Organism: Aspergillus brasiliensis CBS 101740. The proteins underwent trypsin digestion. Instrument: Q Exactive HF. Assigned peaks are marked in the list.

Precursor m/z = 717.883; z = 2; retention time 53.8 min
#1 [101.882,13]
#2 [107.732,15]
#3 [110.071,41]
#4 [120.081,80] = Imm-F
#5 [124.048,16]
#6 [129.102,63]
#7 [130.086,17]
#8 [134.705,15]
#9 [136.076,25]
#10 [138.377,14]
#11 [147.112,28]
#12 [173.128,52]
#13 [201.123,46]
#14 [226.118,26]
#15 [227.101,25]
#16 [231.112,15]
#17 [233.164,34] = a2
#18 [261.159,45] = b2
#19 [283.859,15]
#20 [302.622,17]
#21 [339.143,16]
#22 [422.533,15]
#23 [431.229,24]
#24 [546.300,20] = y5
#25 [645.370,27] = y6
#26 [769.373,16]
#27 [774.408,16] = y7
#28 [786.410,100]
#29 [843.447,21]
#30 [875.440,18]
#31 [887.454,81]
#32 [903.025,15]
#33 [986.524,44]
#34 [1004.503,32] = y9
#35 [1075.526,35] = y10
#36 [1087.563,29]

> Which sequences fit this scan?
1) FLVAETEVGNISR | 98%

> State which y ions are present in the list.
y5, y6, y7, y9 and y10.